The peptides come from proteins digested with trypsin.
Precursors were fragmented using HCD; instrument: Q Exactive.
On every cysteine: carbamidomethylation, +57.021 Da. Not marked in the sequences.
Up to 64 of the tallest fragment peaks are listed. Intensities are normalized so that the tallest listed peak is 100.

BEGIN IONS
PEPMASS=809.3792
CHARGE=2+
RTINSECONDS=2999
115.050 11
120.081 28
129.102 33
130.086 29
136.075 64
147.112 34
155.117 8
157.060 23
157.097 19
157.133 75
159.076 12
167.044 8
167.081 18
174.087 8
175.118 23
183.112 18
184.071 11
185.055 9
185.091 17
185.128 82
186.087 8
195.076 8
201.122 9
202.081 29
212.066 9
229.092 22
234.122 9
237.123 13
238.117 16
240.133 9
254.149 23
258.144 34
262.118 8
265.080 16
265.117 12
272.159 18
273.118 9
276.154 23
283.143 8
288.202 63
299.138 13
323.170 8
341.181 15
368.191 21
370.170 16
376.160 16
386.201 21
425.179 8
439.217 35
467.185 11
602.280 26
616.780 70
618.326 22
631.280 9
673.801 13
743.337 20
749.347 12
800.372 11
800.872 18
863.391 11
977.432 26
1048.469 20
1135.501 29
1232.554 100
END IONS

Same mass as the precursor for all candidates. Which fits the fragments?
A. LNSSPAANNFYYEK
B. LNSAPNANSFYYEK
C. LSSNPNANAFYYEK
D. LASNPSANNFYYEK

The answer is D. How many b and y ions match? 8 for A, 9 for B, 6 for C and 15 for D.

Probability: 99%
What each peak is: 1232.554 y10 | 185.128 b2 | 157.133 a2 | 616.780 y10^2 | 136.075 imm Y | 439.217 y3 | 258.144 y2-H2O | 147.112 y1 | 129.102 y1-H2O | 1135.501 y9 | 202.081 internal SN | 130.086 y1-NH3 | 120.081 imm F | 602.280 y4 | 977.432 y7 | 276.154 y2 | 254.149 b3-H2O | 229.092 internal NN | 368.191 b4-H2O | 386.201 b4 | 1048.469 y8 | 157.097 internal PS-CO | 800.872 precursor-H2O^2 13C | 167.081 internal PS-H2O | 272.159 b3 | 185.091 internal PS | 370.170 internal ASNP | 376.160 internal NNF | 673.801 y11^2 | 159.076 internal AS | 749.347 y5 | 863.391 y6 | 184.071 internal SN-H2O | 800.372 precursor-H2O^2 | 273.118 internal ASN | 234.122 internal NF-CO | 631.280 internal PSANNF | 425.179 internal NFY | 174.087 internal SN-CO | 186.087 internal AN | 262.118 internal NF